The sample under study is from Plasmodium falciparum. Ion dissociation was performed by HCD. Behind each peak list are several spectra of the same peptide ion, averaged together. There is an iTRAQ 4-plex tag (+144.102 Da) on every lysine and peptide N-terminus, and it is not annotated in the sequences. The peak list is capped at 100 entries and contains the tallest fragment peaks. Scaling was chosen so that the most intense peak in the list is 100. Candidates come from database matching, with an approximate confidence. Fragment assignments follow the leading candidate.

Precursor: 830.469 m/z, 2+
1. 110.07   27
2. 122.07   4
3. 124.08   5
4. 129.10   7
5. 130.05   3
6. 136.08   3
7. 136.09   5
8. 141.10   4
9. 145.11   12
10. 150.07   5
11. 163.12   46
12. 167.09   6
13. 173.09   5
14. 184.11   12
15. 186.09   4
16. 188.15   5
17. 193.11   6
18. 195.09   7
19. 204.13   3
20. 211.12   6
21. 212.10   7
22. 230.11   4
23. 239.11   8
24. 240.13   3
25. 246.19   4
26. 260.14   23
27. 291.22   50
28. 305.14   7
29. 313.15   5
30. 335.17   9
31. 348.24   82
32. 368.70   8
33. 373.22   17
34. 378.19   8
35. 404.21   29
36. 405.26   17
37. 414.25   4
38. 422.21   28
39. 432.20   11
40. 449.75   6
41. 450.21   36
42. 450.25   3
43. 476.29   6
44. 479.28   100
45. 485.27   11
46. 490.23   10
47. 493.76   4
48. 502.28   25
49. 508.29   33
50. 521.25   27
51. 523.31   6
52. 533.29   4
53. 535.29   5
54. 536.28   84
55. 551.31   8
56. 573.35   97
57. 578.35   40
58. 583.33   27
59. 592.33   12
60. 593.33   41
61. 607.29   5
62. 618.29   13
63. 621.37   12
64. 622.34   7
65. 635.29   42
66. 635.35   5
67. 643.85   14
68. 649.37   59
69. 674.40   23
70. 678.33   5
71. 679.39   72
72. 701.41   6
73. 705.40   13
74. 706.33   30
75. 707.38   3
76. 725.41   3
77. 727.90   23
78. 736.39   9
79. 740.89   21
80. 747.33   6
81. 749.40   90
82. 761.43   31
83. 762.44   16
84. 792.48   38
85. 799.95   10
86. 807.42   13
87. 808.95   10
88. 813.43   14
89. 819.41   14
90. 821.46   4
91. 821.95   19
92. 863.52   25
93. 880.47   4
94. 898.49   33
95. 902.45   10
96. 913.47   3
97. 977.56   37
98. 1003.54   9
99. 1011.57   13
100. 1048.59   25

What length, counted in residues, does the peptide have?
Number of residues: 13.

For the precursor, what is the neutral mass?
First m/z − 1.00728, then × 2: 1658.923 Da.

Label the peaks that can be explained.
291.22 -> y1 +K; 348.24 -> y2 +G; 405.26 -> y3 +G; 476.29 -> y4 +A; 573.35 -> y5 +P; 674.40 -> y6 +T; 761.43 -> y7 +S; 898.49 -> y8 +H; 1011.57 -> y9 +I; 260.14 -> b1 +D; 373.22 -> b2 +I; 536.28 -> b3 +Y; 649.37 -> b4 +I; 880.47 -> y8-H2O; 535.29 -> b8-H2O++; 508.29 -> a3; 621.37 -> a4; 821.46 -> p-H2O++; 186.09 -> int AGG; 110.07 -> immonium H; 136.08 -> immonium Y; 145.11 -> tag ion; 762.44 -> y7 M+1

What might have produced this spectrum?
DIYIIHSTPAGGK
Estimated probability: 0.99

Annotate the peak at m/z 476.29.
At m/z 476.29 the ion is y4, which denotes the last 4 residues (AGGK), charge 1+.

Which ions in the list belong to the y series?
y1, y2, y3, y4, y5, y6, y7, y8 and y9.